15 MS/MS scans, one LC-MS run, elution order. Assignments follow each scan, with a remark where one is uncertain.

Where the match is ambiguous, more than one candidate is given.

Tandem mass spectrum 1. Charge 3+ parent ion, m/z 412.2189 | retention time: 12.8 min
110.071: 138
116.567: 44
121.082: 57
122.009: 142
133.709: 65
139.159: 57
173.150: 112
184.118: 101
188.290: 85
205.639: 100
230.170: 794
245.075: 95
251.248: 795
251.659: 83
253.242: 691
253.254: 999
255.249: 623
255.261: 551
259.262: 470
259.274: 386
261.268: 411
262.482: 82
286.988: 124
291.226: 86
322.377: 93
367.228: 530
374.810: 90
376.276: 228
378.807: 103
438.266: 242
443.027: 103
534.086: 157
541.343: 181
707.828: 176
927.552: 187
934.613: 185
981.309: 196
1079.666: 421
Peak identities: 376.276 y1; 367.228 b1; 184.118 b1++; 438.266 b2; 110.071 immonium H; 230.170 tag ion
Interpretation: [+229.1629]-HAC[+45.9877]SNAK[+229.1629]
Conf.: strong
Neutral mass: 1233.635 Da

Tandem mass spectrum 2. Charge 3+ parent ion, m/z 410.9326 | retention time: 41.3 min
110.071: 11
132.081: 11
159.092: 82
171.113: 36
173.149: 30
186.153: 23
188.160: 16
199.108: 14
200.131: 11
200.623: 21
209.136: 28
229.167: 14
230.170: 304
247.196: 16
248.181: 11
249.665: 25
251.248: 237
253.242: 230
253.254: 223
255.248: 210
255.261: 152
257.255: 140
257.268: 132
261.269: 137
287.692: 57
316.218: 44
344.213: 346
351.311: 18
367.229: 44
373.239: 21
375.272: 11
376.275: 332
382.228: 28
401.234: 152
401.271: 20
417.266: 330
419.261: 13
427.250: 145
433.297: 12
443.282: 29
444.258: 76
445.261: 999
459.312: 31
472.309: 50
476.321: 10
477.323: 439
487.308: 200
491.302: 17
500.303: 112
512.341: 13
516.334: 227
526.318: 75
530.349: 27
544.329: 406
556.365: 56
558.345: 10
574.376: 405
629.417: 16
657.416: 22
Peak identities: 376.275 y1; 477.323 y2; 574.376 y3; 287.692 y3++; 344.213 b1; 445.261 b2; 544.329 b3; 657.416 b4; 459.312 y2-H2O; 556.365 y3-H2O; 427.250 b2-H2O; 526.318 b3-H2O; 316.218 a1; 417.266 a2; 516.334 a3; 629.417 a4; 171.113 int. PT-CO; 199.108 int. PT; 230.170 tag ion
Interpretation: [+229.1629]-NTVIPTK[+229.1629]
Conf.: very strong
PTMs: a TMT 6/10/11-plex tag on the N-terminus and a TMT 6/10/11-plex tag on K7
Matched intensity: 62%
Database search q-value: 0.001
Neutral mass: 1229.776 Da

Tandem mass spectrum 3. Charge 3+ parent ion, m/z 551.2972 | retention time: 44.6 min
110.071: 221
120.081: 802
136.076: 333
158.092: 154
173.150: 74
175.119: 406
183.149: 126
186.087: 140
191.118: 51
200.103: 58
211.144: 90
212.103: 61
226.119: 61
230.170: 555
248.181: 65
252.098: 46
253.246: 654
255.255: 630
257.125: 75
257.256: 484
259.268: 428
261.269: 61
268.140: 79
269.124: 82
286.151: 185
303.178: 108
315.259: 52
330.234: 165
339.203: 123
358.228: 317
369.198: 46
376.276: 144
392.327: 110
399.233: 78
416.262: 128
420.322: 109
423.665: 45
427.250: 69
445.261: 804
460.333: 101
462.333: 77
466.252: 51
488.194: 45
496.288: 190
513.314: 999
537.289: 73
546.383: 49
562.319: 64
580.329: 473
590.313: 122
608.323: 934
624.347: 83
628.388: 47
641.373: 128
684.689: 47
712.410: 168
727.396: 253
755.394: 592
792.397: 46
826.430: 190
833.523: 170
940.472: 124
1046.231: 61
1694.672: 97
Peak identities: 175.119 y1; 303.178 y2; 416.262 y3; 513.314 y4; 641.373 y5; 712.410 y6; 358.228 b1; 445.261 b2; 608.323 b3; 755.394 b4; 826.430 b5; 940.472 b6; 158.092 y1-NH3; 286.151 y2-NH3; 399.233 y3-NH3; 496.288 y4-NH3; 624.347 y5-NH3; 427.250 b2-H2O; 590.313 b3-H2O; 330.234 a1; 580.329 a3; 727.396 a4; 183.149 int. PL-CO; 186.087 int. AN; 200.103 int. AQ; 211.144 int. PL; 226.119 int. QP; 257.125 int. ANA; 339.203 int. QPL; 120.081 immonium F; 136.076 immonium Y; 230.170 tag ion
Interpretation: [+229.1629]-QSYFANAQPLQR
Conf.: very strong
PTMs: a TMT 6/10/11-plex tag on the N-terminus
Matched intensity: 67%
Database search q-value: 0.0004
Neutral mass: 1650.870 Da

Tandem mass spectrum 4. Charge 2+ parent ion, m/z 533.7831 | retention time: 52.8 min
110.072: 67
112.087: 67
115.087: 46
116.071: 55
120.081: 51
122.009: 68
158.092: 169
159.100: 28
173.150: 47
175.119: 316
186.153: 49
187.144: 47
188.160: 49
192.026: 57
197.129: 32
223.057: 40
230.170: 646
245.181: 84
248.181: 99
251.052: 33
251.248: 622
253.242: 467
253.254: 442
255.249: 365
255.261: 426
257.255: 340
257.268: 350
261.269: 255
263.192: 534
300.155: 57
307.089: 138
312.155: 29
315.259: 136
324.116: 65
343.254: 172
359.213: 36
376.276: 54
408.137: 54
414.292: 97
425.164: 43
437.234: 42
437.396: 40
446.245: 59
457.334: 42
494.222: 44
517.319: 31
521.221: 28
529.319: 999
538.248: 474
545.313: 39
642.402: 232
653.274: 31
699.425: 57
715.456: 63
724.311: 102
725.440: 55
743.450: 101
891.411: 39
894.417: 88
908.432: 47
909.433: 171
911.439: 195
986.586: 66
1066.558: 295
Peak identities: 175.119 y1; 324.116 y2; 425.164 y3; 538.248 y4; 653.274 y5; 724.311 y6; 343.254 b1; 414.292 b2; 529.319 b3; 642.402 b4; 743.450 b5; 158.092 y1-NH3; 307.089 y2-NH3; 408.137 y3-NH3; 521.221 y4-NH3; 725.440 b5-H2O; 315.259 a1; 715.456 a5; 1066.558 precursor; 300.155 int. ADL; 112.087 immonium R-NH3; 230.170 tag ion
Interpretation: [+229.1629]-LADLTC[+45.9877]R
Conf.: strong
Protein's organism: Pisum sativum
Neutral mass: 1065.552 Da

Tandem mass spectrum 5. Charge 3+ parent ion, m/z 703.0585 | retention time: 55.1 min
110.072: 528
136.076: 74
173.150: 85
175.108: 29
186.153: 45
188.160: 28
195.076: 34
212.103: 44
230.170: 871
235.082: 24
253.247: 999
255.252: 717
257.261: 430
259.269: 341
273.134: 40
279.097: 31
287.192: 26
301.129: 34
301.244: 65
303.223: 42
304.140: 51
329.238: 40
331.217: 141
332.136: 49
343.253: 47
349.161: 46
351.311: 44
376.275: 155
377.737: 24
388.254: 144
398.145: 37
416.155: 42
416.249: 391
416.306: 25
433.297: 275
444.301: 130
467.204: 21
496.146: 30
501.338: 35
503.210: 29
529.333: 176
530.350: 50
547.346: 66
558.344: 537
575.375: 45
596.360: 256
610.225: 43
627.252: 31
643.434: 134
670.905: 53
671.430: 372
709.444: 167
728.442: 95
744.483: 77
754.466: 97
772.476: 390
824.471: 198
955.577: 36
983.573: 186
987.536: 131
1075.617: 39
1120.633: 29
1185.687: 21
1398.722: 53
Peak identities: 376.275 y1; 433.297 y2; 596.360 y3; 709.444 y4; 824.471 y5; 987.536 y6; 331.217 b1; 444.301 b2; 558.344 b3; 671.430 b4; 772.476 b5; 983.573 b7; 1120.633 b8; 1398.722 b10; 754.466 b5-H2O; 303.223 a1; 416.306 a2; 530.350 a3; 643.434 a4; 744.483 a5; 955.577 a7; 212.103 int. PN; 273.134 int. HY-CO; 279.097 int. YD; 301.129 int. HY; 349.161 int. PNH; 416.155 int. HYD; 627.252 int. PNHYD; 110.072 immonium H; 136.076 immonium Y; 230.170 tag ion
Interpretation: [+229.1629]-TLNLTPNHYDLYGK[+229.1629]
Conf.: very strong
PTMs: a TMT 6/10/11-plex tag on the N-terminus and a TMT 6/10/11-plex tag on K14
Matched intensity: 55%
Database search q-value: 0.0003
Neutral mass: 2106.154 Da

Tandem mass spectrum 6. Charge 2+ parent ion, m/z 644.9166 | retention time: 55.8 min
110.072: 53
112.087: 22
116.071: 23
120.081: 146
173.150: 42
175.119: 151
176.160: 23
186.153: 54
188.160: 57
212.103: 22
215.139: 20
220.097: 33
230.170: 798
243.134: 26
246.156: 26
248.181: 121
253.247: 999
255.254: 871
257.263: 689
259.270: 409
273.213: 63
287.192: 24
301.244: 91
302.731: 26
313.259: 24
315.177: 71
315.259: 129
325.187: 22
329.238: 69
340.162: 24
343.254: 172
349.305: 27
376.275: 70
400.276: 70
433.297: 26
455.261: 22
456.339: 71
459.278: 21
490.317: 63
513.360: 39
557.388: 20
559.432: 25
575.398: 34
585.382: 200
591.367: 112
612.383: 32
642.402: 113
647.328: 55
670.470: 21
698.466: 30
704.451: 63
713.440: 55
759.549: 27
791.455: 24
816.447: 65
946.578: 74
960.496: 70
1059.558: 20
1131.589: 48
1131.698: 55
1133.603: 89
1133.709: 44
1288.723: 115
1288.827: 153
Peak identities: 376.275 y1; 433.297 y2; 490.317 y3; 591.367 y4; 704.451 y5; 946.578 y7; 343.254 b1; 456.339 b2; 585.382 b3; 698.466 b4; 315.259 a1; 557.388 a3; 670.470 a4; 1288.827 precursor; 230.170 tag ion
Interpretation: [+229.1629]-ILEITGGK[+229.1629]
Conf.: moderate
Lower-ranked matches: [+229.1629]-LLEITGGK[+229.1629] (very weak)
The I/L forms fit the peaks equally well.
Neutral mass: 1287.819 Da

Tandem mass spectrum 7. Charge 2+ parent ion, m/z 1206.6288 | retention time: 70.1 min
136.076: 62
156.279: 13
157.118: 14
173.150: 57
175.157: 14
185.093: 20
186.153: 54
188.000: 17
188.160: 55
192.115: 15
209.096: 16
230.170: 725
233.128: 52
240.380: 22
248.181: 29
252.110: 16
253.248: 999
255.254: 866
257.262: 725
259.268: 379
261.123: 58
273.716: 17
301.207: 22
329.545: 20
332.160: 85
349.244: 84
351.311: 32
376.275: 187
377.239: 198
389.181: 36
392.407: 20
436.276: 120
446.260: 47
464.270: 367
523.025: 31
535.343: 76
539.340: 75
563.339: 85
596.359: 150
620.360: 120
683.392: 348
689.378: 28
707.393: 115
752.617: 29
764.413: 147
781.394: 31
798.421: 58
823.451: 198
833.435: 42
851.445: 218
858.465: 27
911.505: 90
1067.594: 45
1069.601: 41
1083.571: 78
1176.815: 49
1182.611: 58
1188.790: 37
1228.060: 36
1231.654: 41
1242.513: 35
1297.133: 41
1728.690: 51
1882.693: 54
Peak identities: 376.275 y1; 539.340 y2; 596.359 y3; 683.392 y4; 798.421 y5; 911.505 y6; 1067.594 y8; 377.239 b1; 464.270 b2; 563.339 b3; 620.360 b4; 707.393 b5; 764.413 b6; 851.445 b7; 446.260 b2-H2O; 689.378 b5-H2O; 833.435 b7-H2O; 349.244 a1; 436.276 a2; 535.343 a3; 823.451 a7; 332.160 int. PYA; 136.076 immonium Y; 230.170 tag ion
Interpretation: [+229.1629]-FSVGSGSPYAYGVLDSGYK[+229.1629]
Conf.: very strong
PTMs: a TMT 6/10/11-plex tag on the N-terminus and a TMT 6/10/11-plex tag on K19
Matched intensity: 47%
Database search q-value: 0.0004
Protein's organism: Pisum sativum
Neutral mass: 2411.243 Da

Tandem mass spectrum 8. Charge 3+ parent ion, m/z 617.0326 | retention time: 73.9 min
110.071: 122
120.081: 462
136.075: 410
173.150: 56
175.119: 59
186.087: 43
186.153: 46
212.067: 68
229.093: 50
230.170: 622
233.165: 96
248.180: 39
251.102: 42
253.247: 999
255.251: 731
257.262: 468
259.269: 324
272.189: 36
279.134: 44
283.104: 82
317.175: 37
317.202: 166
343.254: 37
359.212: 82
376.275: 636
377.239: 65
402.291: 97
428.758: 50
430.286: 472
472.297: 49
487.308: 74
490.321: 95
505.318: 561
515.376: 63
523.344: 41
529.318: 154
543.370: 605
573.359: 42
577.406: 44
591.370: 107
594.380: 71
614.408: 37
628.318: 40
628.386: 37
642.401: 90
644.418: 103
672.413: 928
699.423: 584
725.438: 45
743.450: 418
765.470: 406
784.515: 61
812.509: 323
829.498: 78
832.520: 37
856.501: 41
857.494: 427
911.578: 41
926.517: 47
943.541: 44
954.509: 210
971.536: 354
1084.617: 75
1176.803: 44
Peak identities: 376.275 y1; 505.318 y2; 765.470 y4; 317.202 b1; 430.286 b2; 543.370 b3; 672.413 b4; 743.450 b5; 857.494 b6; 971.536 b7; 1084.617 b8; 487.308 y2-H2O; 725.438 b5-H2O; 954.509 b7-NH3; 402.291 a2; 515.376 a3; 644.418 a4; 829.498 a6; 943.541 a7; 186.087 int. AN; 229.093 int. NN; 120.081 immonium F; 230.170 tag ion
Interpretation: [+229.1629]-SLLEANNLFLEK[+229.1629]
Conf.: very strong
PTMs: a TMT 6/10/11-plex tag on the N-terminus and a TMT 6/10/11-plex tag on K12
Matched intensity: 54%
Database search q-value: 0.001
Protein's organism: Pisum sativum
Neutral mass: 1848.076 Da

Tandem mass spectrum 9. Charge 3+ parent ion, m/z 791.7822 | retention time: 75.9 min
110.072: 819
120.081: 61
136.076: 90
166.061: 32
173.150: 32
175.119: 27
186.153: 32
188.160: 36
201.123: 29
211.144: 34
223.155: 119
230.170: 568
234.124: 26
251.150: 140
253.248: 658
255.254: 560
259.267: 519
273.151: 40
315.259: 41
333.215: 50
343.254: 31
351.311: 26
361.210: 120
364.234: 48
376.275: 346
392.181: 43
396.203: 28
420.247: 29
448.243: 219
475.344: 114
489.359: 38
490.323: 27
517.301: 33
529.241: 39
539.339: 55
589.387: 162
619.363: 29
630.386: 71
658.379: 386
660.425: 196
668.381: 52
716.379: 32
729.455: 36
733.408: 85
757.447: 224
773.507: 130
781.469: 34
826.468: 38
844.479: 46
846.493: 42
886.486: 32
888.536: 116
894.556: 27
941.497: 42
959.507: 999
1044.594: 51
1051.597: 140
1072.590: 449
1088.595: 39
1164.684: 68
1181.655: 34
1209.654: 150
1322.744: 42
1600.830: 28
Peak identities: 376.275 y1; 475.344 y2; 589.387 y3; 660.425 y4; 773.507 y5; 888.536 y6; 1051.597 y7; 1164.684 y8; 361.210 b1; 448.243 b2; 658.379 b4; 757.447 b5; 844.479 b6; 959.507 b7; 1072.590 b8; 1209.654 b9; 1322.744 b10; 1600.830 b12; 826.468 b6-H2O; 941.497 b7-H2O; 333.215 a1; 420.247 a2; 517.301 a3; 630.386 a4; 729.455 a5; 1044.594 a8; 1181.655 a9; 211.144 int. PL; 223.155 int. LH-CO; 251.150 int. LH; 364.234 int. LHL; 392.181 int. LYD; 529.241 int. HLYD; 110.072 immonium H; 136.076 immonium Y; 230.170 tag ion
Interpretation: [+229.1629]-MSPLVSDLHLYDIANVK[+229.1629]
Conf.: very strong
PTMs: a TMT 6/10/11-plex tag on the N-terminus and a TMT 6/10/11-plex tag on K17
Matched intensity: 70%
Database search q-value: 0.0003
Neutral mass: 2372.325 Da

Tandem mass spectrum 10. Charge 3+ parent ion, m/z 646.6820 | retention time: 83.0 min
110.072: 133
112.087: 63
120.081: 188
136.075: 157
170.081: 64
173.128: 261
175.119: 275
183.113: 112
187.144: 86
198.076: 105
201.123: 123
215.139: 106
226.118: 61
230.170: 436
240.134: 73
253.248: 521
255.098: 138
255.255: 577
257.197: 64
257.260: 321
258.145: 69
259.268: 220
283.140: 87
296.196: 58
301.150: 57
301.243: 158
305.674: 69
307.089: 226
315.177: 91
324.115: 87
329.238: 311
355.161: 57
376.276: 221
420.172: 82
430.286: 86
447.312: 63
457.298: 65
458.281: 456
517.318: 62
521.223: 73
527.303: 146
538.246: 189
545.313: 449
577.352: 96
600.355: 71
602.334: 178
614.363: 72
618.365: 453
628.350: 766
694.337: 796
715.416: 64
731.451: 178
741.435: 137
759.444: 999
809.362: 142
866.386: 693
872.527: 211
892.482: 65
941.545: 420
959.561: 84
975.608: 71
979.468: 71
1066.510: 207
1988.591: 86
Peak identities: 175.119 y1; 324.115 y2; 538.246 y4; 694.337 y6; 809.362 y7; 866.386 y8; 979.468 y9; 1066.510 y10; 329.238 b1; 458.281 b2; 545.313 b3; 759.444 b5; 872.527 b6; 959.561 b7; 307.089 y2-NH3; 420.172 y3-NH3; 521.223 y4-NH3; 527.303 b3-H2O; 628.350 b4-H2O; 741.435 b5-H2O; 941.545 b7-H2O; 301.243 a1; 430.286 a2; 517.318 a3; 731.451 a5; 173.128 int. LS-CO; 183.113 int. LS-H2O; 187.144 int. TI-CO; 201.123 int. LS; 215.139 int. TI; 240.134 int. SIG-H2O; 258.145 int. SIG; 112.087 immonium R-NH3; 230.170 tag ion
Interpretation: [+229.1629]-VESTILSIGDGVTLC[+45.9877]R
Conf.: strong
Protein's organism: Pisum sativum
Neutral mass: 1937.024 Da

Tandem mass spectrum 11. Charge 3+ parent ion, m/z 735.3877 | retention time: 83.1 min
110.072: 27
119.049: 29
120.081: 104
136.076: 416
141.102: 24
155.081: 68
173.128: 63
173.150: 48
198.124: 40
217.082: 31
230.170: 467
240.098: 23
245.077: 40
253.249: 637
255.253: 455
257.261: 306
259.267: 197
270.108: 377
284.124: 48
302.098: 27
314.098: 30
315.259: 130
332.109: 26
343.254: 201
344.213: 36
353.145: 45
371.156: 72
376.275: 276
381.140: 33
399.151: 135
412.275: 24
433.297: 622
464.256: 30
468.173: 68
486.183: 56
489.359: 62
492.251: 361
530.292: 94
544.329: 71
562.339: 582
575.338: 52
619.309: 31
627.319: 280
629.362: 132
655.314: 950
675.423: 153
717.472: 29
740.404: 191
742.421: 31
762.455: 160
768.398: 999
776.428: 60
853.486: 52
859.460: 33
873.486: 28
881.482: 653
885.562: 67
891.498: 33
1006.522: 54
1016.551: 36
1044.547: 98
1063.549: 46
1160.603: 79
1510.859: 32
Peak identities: 376.275 y1; 433.297 y2; 562.339 y3; 675.423 y4; 762.455 y5; 891.498 y6; 1006.522 y7; 1063.549 y8; 1160.603 y9; 343.254 b1; 492.251 b2; 655.314 b3; 768.398 b4; 881.482 b5; 1044.547 b6; 544.329 y3-H2O; 873.486 y6-H2O; 315.259 a1; 464.256 a2; 627.319 a3; 740.404 a4; 853.486 a5; 1016.551 a6; 155.081 int. PG; 217.082 int. ES; 245.077 int. DE; 270.108 int. PGD; 302.098 int. GDE; 314.098 int. DES-H2O; 332.109 int. DES; 399.151 int. PGDE; 486.183 int. PGDES; 136.076 immonium Y; 230.170 tag ion
Interpretation: [+229.1629]-IC[+45.9877]YILYPGDESIEGK[+229.1629]
Conf.: strong
Neutral mass: 2203.141 Da
Looks chimeric with: [+229.1629]-NWVFTEQALPADLIK[+229.1629], 3+, precursor 735.09. Ions: 489.359 y2; 530.292 b2; 629.362 b3; 717.472 y4; 776.428 b4; 885.562 y6

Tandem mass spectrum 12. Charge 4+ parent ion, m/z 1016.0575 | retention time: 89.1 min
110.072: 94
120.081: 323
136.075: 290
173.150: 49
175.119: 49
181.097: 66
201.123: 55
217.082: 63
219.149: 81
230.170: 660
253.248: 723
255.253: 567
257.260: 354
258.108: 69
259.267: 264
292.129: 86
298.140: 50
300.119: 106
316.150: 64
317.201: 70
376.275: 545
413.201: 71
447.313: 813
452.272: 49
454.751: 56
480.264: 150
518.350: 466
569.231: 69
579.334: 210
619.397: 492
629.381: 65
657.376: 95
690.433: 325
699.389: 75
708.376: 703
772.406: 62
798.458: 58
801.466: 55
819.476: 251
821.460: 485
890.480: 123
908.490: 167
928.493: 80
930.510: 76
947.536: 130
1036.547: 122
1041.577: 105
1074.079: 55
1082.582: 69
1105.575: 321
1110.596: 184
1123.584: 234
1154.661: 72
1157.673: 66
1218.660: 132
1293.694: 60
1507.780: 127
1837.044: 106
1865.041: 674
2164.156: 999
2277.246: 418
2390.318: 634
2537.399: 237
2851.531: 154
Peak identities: 376.275 y1; 447.313 y2; 518.350 y3; 619.397 y4; 690.433 y5; 819.476 y6; 947.536 y7; 1110.596 y8; 890.480 y20+++; 317.201 b1; 480.264 b2; 579.334 b3; 708.376 b4; 821.460 b5; 908.490 b6; 1036.547 b7; 1123.584 b8; 1293.694 b10; 1507.780 b12; 1865.041 b13; 2164.156 b16; 1082.582 b16++; 2277.246 b17; 2390.318 b18; 2537.399 b19; 801.466 y6-H2O; 930.510 y7-NH3; 1105.575 b8-H2O; 1218.660 b9-H2O; 452.272 a2; 1837.044 a13; 201.123 int. IS; 217.082 int. TD; 258.108 int. QE; 292.129 int. YQ; 298.140 int. SDI-H2O; 300.119 int. PSD; 316.150 int. SDI; 413.201 int. PSDI; 629.381 int. GVDK[+229.1629]; 657.376 int. DK[+229.1629]PS; 120.081 immonium F; 136.075 immonium Y; 230.170 tag ion
Interpretation: [+229.1629]-SYVEISQSLGVDK[+229.1629]PSDILFVTDVYQEATAAK[+229.1629]
Conf.: very strong
PTMs: a TMT 6/10/11-plex tag on the N-terminus, a TMT 6/10/11-plex tag on K13 and a TMT 6/10/11-plex tag on K31
Matched intensity: 79%
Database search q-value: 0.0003
Protein's organism: Pisum sativum
Neutral mass: 4060.201 Da

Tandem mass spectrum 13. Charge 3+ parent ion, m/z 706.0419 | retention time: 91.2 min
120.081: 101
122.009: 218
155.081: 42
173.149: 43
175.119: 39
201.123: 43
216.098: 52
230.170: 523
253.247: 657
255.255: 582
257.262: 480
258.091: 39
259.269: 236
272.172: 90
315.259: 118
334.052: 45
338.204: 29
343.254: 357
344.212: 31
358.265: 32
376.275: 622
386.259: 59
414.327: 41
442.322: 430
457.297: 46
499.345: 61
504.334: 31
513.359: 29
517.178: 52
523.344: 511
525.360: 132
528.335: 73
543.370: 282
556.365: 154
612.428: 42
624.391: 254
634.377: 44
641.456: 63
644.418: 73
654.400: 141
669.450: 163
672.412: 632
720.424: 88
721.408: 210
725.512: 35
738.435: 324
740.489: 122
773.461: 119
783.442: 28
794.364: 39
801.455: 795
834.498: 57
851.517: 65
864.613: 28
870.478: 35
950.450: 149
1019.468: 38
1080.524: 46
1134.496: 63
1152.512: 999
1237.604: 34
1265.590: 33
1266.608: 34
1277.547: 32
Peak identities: 376.275 y1; 523.344 y2; 624.391 y3; 738.435 y4; 851.517 y5; 343.254 b1; 442.322 b2; 543.370 b3; 672.412 b4; 801.455 b5; 950.450 b6; 1152.512 b8; 1265.590 b9; 358.265 y1-H2O; 720.424 y4-H2O; 721.408 y4-NH3; 834.498 y5-NH3; 525.360 b3-H2O; 654.400 b4-H2O; 783.442 b5-H2O; 1019.468 b7-H2O; 1134.496 b8-H2O; 315.259 a1; 414.327 a2; 644.418 a4; 773.461 a5; 1237.604 a9; 201.123 int. VT; 216.098 int. NT; 120.081 immonium F; 230.170 tag ion
Interpretation: [+229.1629]-LVTEEC[+45.9877]SDLLNTFK[+229.1629]
Conf.: strong
Protein's organism: Pisum sativum
Neutral mass: 2115.104 Da

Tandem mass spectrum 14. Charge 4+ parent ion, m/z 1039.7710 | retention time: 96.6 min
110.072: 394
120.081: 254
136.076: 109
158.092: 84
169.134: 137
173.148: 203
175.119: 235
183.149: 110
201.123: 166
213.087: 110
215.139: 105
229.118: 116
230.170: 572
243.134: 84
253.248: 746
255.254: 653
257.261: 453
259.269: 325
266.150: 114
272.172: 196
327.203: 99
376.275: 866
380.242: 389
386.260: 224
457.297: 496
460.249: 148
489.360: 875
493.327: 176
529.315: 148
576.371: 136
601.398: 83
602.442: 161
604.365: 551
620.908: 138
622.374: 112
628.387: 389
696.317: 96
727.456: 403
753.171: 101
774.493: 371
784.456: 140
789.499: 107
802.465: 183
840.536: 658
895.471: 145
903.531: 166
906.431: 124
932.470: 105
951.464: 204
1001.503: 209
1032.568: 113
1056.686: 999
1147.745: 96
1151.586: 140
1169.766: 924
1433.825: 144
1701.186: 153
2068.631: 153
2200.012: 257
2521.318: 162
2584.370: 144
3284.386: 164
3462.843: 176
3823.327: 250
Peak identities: 376.275 y1; 489.360 y2; 602.442 y3; 774.493 y5; 903.531 y6; 1032.568 y7; 386.260 b2; 457.297 b3; 604.365 b4; 802.465 b6; 951.464 b7; 1151.586 b9; 784.456 b6-H2O; 576.371 a4; 110.072 immonium H; 120.081 immonium F; 230.170 tag ion
Interpretation: [+229.1629]-GVAFPTC[+45.9877]ISVNNTVC[+45.9877]HFSPLASDETVLEEGDILK[+229.1629]
Conf.: strong
Protein's organism: Pisum sativum
Neutral mass: 4155.055 Da

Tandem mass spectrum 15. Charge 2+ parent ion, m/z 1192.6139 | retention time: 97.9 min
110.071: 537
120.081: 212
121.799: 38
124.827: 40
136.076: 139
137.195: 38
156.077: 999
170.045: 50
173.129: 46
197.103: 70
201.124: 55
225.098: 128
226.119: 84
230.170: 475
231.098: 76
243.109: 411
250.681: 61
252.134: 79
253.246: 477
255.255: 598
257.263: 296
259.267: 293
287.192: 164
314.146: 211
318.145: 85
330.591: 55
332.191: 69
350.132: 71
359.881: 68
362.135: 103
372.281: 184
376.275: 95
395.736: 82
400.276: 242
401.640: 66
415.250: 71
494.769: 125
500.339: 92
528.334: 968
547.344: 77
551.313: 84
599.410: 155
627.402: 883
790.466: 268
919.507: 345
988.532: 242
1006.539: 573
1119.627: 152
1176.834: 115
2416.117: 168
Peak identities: 156.077 y1; 243.109 y2; 314.146 y3; 287.192 b1; 400.276 b2; 528.334 b3; 627.402 b4; 790.466 b5; 919.507 b6; 1006.539 b7; 1119.627 b8; 225.098 y2-H2O; 988.532 b7-H2O; 372.281 a2; 500.339 a3; 599.410 a4; 173.129 int. SL-CO; 201.124 int. SL; 231.098 int. TE; 110.071 immonium H; 120.081 immonium F; 136.076 immonium Y; 230.170 tag ion
Interpretation: [+229.1629]-GIQVYESLISSLSSFTEASH
Conf.: very strong
PTMs: a TMT 6/10/11-plex tag on the N-terminus
Matched intensity: 69%
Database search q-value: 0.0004
Protein's organism: Pisum sativum
Neutral mass: 2383.213 Da

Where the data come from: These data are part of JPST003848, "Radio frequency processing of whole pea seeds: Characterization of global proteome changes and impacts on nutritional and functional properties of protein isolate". Sample from Lathyrus oleraceus subsp. oleraceus. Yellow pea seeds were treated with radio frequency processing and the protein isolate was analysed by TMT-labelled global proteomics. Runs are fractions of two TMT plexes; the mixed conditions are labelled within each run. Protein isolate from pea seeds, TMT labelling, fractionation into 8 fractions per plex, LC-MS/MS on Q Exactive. Sample details: material: seed protein isolate. The proteins underwent trypsin digestion. Run on Q Exactive.